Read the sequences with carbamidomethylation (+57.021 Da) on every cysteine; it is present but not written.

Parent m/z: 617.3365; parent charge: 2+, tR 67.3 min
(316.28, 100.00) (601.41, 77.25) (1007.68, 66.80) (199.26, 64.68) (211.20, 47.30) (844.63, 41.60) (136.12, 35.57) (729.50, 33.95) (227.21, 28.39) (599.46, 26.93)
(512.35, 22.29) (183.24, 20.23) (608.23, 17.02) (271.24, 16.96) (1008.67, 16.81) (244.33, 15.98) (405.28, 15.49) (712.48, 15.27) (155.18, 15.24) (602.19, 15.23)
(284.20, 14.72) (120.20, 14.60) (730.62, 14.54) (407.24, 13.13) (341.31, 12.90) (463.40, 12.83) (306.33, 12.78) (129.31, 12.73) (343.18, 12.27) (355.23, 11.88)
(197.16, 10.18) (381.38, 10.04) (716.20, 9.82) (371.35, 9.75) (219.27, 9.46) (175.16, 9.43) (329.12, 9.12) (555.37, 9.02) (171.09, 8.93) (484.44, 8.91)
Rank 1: LLYDQPVVMR - very strong
Elemental formula: C56H92N14O15S | Monoisotopic mass: 1232.6587 Da | Error: -0.2 ppm | Matched intensity: 49% | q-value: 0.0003 | Protein's organism: Deinococcus radiodurans | Measured neutral mass: 1232.658 Da | Residues the ladder does not order: P6-V7
Explained peaks: imm. Y 136.12, y1 175.16, a2 199.26, b2 227.21, y2 306.33, y3 405.28, y5 601.41, parent-18^2 608.23, b6-18 or y6-17 712.48, y6 729.50, y6+i 730.62, y7 844.63, y8 1007.68, y8+i 1008.67

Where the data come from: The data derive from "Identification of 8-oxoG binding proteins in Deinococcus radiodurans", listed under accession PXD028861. This sample is of Deinococcus radiodurans R1 = ATCC 13939 = DSM 20539 origin. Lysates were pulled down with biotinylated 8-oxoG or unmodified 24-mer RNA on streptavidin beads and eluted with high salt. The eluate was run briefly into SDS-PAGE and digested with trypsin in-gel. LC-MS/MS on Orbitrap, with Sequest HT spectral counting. Recorded for this sample: strain: R1 (ATCC 13939); material: whole-cell lysate; genotype: wild type; treatment: 8-oxoG-modified RNA bait; medium: TGY; time: harvested at OD600 0.8; extract: RNA affinity pull-down eluate. enzyme=trypsin. Fragmented using HCD. MS2 resolution: low (0.5 m/z tolerance).